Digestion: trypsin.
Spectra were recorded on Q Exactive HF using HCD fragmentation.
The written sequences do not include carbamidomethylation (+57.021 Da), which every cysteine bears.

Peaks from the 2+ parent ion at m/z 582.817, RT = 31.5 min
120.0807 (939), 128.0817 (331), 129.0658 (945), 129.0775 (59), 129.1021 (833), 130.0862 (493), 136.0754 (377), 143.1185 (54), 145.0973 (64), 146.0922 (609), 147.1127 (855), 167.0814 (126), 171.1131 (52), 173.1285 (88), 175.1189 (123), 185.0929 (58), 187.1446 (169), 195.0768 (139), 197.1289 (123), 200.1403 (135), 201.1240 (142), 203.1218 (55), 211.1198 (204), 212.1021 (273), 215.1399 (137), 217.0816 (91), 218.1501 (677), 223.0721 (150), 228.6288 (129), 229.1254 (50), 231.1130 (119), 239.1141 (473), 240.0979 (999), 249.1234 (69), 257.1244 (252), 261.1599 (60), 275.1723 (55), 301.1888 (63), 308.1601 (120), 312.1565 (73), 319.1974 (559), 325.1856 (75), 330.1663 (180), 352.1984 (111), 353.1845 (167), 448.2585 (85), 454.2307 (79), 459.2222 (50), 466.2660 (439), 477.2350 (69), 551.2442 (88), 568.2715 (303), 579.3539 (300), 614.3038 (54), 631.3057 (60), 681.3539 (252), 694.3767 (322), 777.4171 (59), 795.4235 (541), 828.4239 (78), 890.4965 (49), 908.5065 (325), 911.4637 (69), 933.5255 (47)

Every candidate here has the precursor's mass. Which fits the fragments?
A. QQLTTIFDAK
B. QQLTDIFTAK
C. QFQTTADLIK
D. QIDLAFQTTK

Option B. Per candidate, the matched b and y ions number 6 for A, 9 for B, 1 for C and 1 for D.

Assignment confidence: 99%
Assignments:
  240.0979 b_2-NH3
  120.0807 Imm-F
  147.1127 y_1
  129.1021 y_1-H2O
  218.1501 y_2
  319.1974 y_3
  795.4235 y_7
  130.0862 y_1-NH3
  239.1141 b_2-H2O
  466.2660 y_4
  908.5065 y_8
  694.3767 y_6
  568.2715 b_5-H2O
  579.3539 y_5
  681.3539 b_6-H2O
  257.1244 b_2
  330.1663 internal LTD
  187.1446 internal LT-CO
  353.1845 b_3-NH3
  201.1240 y_2-NH3
  215.1399 internal LT
  200.1403 y_2-H2O
  197.1289 internal LT-H2O
  231.1130 internal FT-H2O
  352.1984 b_3-H2O
  217.0816 internal TD
  448.2585 y_4-H2O
  454.2307 b_4-NH3
  828.4239 b_7-H2O
  312.1565 internal LTD-H2O
  477.2350 internal TDIF
  249.1234 internal FT
  301.1888 y_3-H2O
  261.1599 internal IF
  777.4171 y_7-H2O
  890.4965 y_8-H2O